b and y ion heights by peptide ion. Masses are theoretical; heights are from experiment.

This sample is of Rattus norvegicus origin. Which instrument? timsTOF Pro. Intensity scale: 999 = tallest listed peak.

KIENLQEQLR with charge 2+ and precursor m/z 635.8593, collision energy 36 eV
{416.262, 633} y3
{545.304, 427} y4
{598.356, 84} b5
{673.363, 999} y5
{786.447, 473} y6
{855.457, 328} b7
{900.490, 175} y7
{1029.532, 732} y8
{1142.616, 564} y9

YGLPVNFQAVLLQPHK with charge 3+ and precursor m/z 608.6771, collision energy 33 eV
{221.092, 258} b2
{334.176, 570} b3
{368.229, 476} y6 2+
{381.224, 562} y3
{431.229, 609} b4
{509.283, 281} y4
{530.297, 328} b5
{622.367, 492} y5
{644.340, 656} b6
{697.401, 172} y12 2+
{735.451, 976} y6
{745.928, 999} y13 2+
{791.409, 460} b7
{834.520, 172} y7
{905.557, 624} y8
{990.504, 304} b9
{1033.615, 554} y9
{1180.684, 86} y10
{1294.727, 460} y11

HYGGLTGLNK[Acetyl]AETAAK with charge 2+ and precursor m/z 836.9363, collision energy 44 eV
{218.150, 271} y2
{289.187, 274} y3
{301.130, 999} b2
{358.151, 302} b3
{390.235, 227} y4
{415.172, 584} b4
{519.277, 208} y5
{528.257, 357} b5
{590.314, 689} y6
{629.304, 454} b6
{686.326, 196} b7
{760.420, 296} y7
{799.410, 313} b8
{874.463, 310} y8
{913.453, 149} b9
{987.547, 105} y9
{1044.568, 465} y10
{1083.558, 293} b10
{1145.616, 277} y11
{1154.595, 412} b11
{1258.700, 69} y12
{1283.638, 257} b12
{1315.722, 100} y13
{1372.743, 332} y14
{1384.686, 183} b13
{1455.723, 89} b14
{1526.760, 172} b15
{1535.806, 147} y15

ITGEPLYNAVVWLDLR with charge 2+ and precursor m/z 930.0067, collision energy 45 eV
{272.160, 511} b3
{288.203, 541} y2
{401.203, 450} b4
{403.230, 145} y3
{498.256, 930} b5
{516.314, 480} y4
{611.340, 587} b6
{702.393, 862} y5
{774.403, 938} b7
{801.462, 999} y6
{888.446, 465} b8
{900.530, 747} y7
{959.483, 107} b9
{971.567, 503} y8
{1058.552, 420} b10
{1085.610, 336} y9
{1248.674, 76} y10
{1361.758, 175} y11
{1458.810, 458} y12

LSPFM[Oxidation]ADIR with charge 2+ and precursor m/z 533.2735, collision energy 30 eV
{288.203, 868} y2
{403.230, 690} y3
{474.267, 654} y4
{621.302, 999} y5
{663.317, 500} b6
{768.371, 583} y6
{865.424, 928} y7

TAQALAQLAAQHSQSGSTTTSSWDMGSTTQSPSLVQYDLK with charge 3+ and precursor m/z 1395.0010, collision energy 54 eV
{260.197, 458} y2
{301.151, 858} b3
{372.188, 441} b4
{375.224, 425} y3
{485.272, 624} b5
{538.287, 350} y4
{556.309, 541} b6
{666.346, 599} y5
{684.367, 999} b7
{765.414, 608} y6
{797.452, 616} b8
{868.489, 466} b9
{877.935, 733} y16 2+
{939.526, 383} b10
{1028.488, 541} y18 2+
{1062.583, 216} y9
{1064.517, 483} b22 2+
{1115.520, 682} y20 2+
{1149.615, 225} y10
{1166.044, 533} y21 2+
{1280.590, 624} b25 2+
{1378.721, 108} y12
{1479.769, 325} y13
{1490.180, 191} y28 2+
{1561.210, 458} b31 2+
{1658.257, 250} y31 2+